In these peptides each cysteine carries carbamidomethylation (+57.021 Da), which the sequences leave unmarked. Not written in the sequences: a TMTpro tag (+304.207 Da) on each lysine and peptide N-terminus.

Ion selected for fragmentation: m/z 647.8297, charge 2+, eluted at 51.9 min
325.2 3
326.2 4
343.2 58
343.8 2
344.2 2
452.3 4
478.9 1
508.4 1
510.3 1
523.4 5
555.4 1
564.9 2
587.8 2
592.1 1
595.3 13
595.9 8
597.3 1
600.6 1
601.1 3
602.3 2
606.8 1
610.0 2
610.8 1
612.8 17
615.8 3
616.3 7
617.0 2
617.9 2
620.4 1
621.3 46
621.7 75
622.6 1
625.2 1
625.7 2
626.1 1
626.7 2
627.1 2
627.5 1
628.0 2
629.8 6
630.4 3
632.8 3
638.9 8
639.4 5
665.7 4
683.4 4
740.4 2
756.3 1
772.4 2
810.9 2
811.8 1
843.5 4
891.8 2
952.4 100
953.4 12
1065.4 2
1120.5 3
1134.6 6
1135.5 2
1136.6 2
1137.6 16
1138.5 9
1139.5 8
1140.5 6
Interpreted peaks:
mz,ion
343.2,y3 +PAR
772.4,y7
843.5,y8 +A
452.3,b1 +F
523.4,b2 +A
683.4,b3 +C
740.4,b4 +G
952.4,b6 +PD
1120.5,b8 +PA
325.2,y3-18
326.2,y3-17
595.3,y6-17
638.9,precursor-18^2
953.4,b6 M+1
Assignment: FACGPDPAR [firm]
Chemical formula: C50[13C]7H88N14[15N]2O16S
Theoretical neutral mass: 1293.6460 Da
Mass error: -0.9 ppm
Matched intensity: 44%
From protein: Luciferase-like domain-containing protein (KY5_7573, A0A291QLK5)
Location: 268-276
Species: Streptomyces formicae

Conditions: The specimen is from Streptomyces formicae. Recorded for this sample: material: whole-cell biomass; medium: SFM agar; time: 5 days growth. Digestion: trypsin. Note that the data were acquired on Orbitrap Eclipse with CID fragmentation. Fragment tolerance: 0.5 m/z.